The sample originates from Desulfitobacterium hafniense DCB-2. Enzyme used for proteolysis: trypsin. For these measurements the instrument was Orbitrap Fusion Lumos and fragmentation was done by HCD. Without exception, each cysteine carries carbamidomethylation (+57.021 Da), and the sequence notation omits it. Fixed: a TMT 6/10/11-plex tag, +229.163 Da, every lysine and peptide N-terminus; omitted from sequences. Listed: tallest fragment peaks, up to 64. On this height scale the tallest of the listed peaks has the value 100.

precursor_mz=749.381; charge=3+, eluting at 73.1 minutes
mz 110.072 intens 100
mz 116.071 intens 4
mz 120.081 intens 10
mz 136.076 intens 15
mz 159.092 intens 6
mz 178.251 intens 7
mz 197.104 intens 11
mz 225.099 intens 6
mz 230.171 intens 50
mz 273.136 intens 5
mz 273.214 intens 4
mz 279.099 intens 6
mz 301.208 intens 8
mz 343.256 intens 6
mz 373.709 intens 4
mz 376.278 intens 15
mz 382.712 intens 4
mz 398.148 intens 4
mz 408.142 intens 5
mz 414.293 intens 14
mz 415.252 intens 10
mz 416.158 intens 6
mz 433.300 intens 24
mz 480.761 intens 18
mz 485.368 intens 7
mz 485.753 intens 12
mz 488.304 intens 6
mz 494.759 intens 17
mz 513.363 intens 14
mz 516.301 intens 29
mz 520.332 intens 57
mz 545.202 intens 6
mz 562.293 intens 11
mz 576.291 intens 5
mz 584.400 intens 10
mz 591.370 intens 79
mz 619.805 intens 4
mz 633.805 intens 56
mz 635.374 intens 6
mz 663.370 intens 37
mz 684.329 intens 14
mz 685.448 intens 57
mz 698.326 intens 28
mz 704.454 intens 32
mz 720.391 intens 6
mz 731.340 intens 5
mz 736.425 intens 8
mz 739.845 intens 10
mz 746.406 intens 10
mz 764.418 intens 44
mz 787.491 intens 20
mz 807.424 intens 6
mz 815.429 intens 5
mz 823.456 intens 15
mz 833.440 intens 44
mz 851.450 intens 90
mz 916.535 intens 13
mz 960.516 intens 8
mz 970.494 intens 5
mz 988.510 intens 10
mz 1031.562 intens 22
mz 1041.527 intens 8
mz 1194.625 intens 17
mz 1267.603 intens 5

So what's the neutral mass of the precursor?
The m/z less the proton mass (1.00728), all multiplied by 3, is 2245.121 Da.

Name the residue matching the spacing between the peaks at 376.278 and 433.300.
The gap amounts to 57.022; the matching residue is glycine (G) at residue mass 57.021.

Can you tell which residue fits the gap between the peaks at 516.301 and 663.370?
Gap 147.069: phenylalanine (F), residue mass 147.068.

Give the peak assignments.
imm. H	110.072
imm. F	120.081
imm. Y	136.076
internal-SH-CO	197.104
internal-SH	225.099
whole tag	230.171
a1	273.214
internal-YD	279.099
b1	301.208
y1	376.278
internal-YDE	408.142
b2	415.252
internal-HYD	416.158
y2	433.300
b7-H2O++	485.753
a3	488.304
b7++	494.759
b3	516.301
y3	520.332
internal-HYDE	545.202
b8++	576.291
y4	591.370
b9++	633.805
a4	635.374
b4	663.370
b10++	698.326
y5	704.454
a5	736.425
b5-H2O	746.406
b5	764.418
y6-CH4SO	787.491
a6	823.456
b6-H2O	833.440
b6	851.450
y7-CH4SO	916.535
a7	960.516
b7-H2O	970.494
b7	988.510
y8-CH4SO	1031.562
y9-CH4SO	1194.625

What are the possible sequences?
ANTFTSHYDEM(ox)IASGK
How sure: near certain

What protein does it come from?
Metalloenzyme domain protein (Dhaf_0228, B8G0M7), residues 119 to 134.

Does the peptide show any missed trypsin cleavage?
No site was missed.

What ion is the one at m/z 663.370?
The ion at m/z 663.370 is b4, corresponding to the first 4 residues (ANTF), charge 1+.

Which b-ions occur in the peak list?
b1, b2, b3, b4, b5, b6, b7, b8, b9 and b10.